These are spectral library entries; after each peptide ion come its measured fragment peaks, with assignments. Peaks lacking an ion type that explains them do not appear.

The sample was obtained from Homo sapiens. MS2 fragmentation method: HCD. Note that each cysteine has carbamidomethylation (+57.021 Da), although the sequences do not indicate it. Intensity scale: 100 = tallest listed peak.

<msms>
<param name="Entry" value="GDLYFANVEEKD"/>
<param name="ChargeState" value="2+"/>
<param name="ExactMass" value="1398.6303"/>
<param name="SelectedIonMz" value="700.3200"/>
<mz>120.0808 136.0754 173.0554 186.0871 214.1181 229.1178 249.1591 258.1440 262.1390 277.1537 283.1432 285.1548 286.1389 311.1378 333.1554 343.1593 369.1749 373.1721 387.1886 391.1813 421.2070 432.2237 449.2030 502.2108 520.2231 578.2571 619.2914 733.3335 804.3713 933.4302 934.4148 951.4398 1114.5044</mz>
<h>11 48 6 6 5 4 18 14 23 14 17 3 71 8 10 7 4 10 5 19 11 5 8 14 22 4 13 27 73 5 7 100 39</h>
<assignment>"Imm-F" "Imm-Y" "b2+" "internal-AN" "internal-NV" "internal-DL" "internal-LY-CO" "a3+" "y2+" "internal-LY" "internal-YF-CO" "internal-ANV" "b3+" "internal-YF" "internal-FAN" "internal-NVE" "internal-EEK-H2O" "y3-H2O+" "internal-EEK" "y3+" "a4+" "internal-FANV" "b4+" "y4-H2O+" "y4+" "b5-H2O+" "y5+" "y6+" "y7+" "y8-H2O+" "y8-NH3+" "y8+" "y9+"</assignment>
</msms>
Est. probability: 99%

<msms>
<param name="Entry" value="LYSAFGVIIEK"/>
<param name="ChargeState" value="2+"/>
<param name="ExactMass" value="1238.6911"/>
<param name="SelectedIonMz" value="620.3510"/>
<mz>120.0807 129.1018 130.0859 131.0810 136.0754 147.1126 159.0761 223.1071 233.0916 243.1327 249.1590 251.1021 258.1441 270.1808 276.1557 277.1542 288.1333 304.1285 304.1645 306.1439 322.1399 346.1741 363.1645 364.1859 375.2020 383.2631 389.2399 403.2437 417.2104 417.2506 473.2725 484.3103 502.3225 554.8024 601.3860 611.3477 658.4113 720.3683 805.4790 833.4497 876.5196 945.5409 963.5480 1108.6050 1126.6107</mz>
<h>6 3 3 2 71 6 1 2 1 1 100 3 6 5 9 26 2 4 4 3 1 10 4 8 3 1 19 2 4 4 4 1 17 2 5 2 26 1 32 1 15 3 84 2 10</h>
<assignment>"Imm-F" "y1-H2O+" "y1-NH3+" "internal-SA-CO" "Imm-Y" "y1+" "internal-SA" "internal-YS-CO" "internal-YS-H2O" "internal-IE" "a2+" "internal-YS" "y2-H2O+" "internal-GVI" "y2+" "b2+" "internal-SAF-H2O" "internal-YSA-H2O" "internal-FGV" "internal-SAF" "internal-YSA" "b3-H2O+" "internal-SAFG" "b3+" "internal-AFGV" "internal-GVII" "y3+" "y7++" "b4-H2O+" "internal-FGVI" "y9-H2O++" "y4-H2O+" "y4+" "y10-H2O++" "y5+" "precursor-H2O++" "y6+" "b7-H2O+" "y7+" "b8-H2O+" "y8+" "y9-H2O+" "y9+" "y10-H2O+" "y10+"</assignment>
</msms>
Est. probability: 99%

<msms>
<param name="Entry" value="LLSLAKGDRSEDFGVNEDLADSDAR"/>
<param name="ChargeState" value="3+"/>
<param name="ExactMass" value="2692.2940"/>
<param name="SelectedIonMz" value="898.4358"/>
<mz>120.0812 173.1286 175.1191 199.1806 200.1397 201.1227 227.1756 244.0928 246.1562 272.1626 296.1967 314.2074 361.1828 385.2459 399.2975 409.2818 427.2903 448.2156 563.2429 634.2791 747.3653 862.3920 991.4317 1105.4753 1408.6233</mz>
<h>8 11 20 73 7 9 45 7 100 7 31 34 6 17 9 11 8 33 16 26 30 25 22 38 9</h>
<assignment>"Imm-F" "internal-LS-CO" "y1+" "a2+" "internal-AK" "internal-LS" "b2+" "internal-NE" "y2+" "internal-SLA" "b3-H2O+" "b3+" "y3+" "internal-LSLA" "a4+" "b4-H2O+" "b4+" "y4+" "y5+" "y6+" "y7+" "y8+" "y9+" "y10+" "y13+"</assignment>
</msms>
Est. probability: 99%

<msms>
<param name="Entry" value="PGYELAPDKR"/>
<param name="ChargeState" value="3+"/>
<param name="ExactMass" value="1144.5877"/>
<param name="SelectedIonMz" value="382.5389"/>
<mz>127.0871 136.0766 143.5979 155.0826 157.1095 175.1202 185.0927 193.0986 213.0880 221.0933 258.1521 265.1186 285.2051 286.1894 290.1508 293.1158 293.6709 303.2158 318.1469 350.1360 405.7306 406.1999 418.2442 419.1949 429.1776 447.1901 498.2705 515.2969 524.7766 532.2789 560.2747 586.3372 699.4194</mz>
<h>2 30 1 12 1 24 2 17 3 12 42 2 1 3 6 6 5 100 17 10 4 5 14 9 5 59 4 60 5 12 27 16 8</h>
<assignment>"a2+" "Imm-Y" "y2-NH3++" "b2+" "y1-H2O+" "y1+" "internal-PD-CO" "internal-GY-CO" "internal-PD" "internal-GY" "y4++" "internal-YE-CO" "y2-H2O+" "y2-NH3+" "a3+" "internal-YE" "y5++" "y2+" "b3+" "internal-GYE" "y7-H2O++" "internal-YEL" "y3+" "a4+" "b4-H2O+" "b4+" "y4-NH3+" "y4+" "y9++" "a5+" "b5+" "y5+" "y6+"</assignment>
</msms>
Est. probability: 99%